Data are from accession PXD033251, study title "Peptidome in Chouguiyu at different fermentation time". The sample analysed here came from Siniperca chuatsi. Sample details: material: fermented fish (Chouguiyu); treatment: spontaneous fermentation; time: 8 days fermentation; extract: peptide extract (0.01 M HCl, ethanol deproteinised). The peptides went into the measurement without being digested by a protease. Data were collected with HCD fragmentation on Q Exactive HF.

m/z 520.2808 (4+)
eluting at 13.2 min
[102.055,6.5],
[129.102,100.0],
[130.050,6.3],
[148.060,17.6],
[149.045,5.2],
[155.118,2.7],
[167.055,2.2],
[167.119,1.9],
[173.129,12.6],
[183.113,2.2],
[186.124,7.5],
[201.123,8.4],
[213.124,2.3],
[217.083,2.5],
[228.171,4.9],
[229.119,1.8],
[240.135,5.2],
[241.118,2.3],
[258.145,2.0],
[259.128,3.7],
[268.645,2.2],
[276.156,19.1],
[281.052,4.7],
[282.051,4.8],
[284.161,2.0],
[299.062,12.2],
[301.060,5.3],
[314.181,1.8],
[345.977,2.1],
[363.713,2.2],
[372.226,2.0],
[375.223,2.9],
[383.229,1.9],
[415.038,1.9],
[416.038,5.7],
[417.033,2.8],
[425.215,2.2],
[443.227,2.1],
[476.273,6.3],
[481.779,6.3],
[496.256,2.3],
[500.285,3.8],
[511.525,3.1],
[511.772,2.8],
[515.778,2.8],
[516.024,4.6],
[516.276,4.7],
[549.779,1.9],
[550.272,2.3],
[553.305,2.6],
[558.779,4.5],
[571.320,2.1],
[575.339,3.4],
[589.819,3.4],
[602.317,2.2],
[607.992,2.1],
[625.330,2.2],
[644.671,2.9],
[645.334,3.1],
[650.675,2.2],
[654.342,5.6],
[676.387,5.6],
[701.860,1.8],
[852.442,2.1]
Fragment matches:
148.060 → y1 +E
276.156 → y2 +K
375.223 → y3 +V
476.273 → y4 +T
575.339 → y5 +V
676.387 → y6 +T
481.779 → y9(2+) +TGK
589.819 → y11(2+) +TD
654.342 → y12(2+) +E
650.675 → y19(3+)
258.145 → b2 +KE
500.285 → b5 +GGK
571.320 → b6 +A
558.779 → b11(2+)
701.860 → b14(2+) +TGK
852.442 → b17(2+) +TVT
130.050 → y1-18
259.128 → y2-17
645.334 → y12-18(2+)
240.135 → b2-18
241.118 → b2-17
553.305 → b6-18
549.779 → b11-18(2+)
550.272 → b11-17(2+)
515.778 → precursor-18(4+)
516.024 → precursor-17(4+)
314.181 → internal GGKA
102.055 → Imm-E
516.276 → precursor-17(4+) isotope
Best candidate: KEGGKATVETDTGKTVTVKE (prob. 99%)
PTMs: none | Chemical formula: C87H152N24O34 | Monoisotopic mass: 2077.0903 Da | Explained intensity: 38% | Backbone bonds with an ion: 13 of 19 | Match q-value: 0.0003 | Precursor neutral mass: 2077.094 Da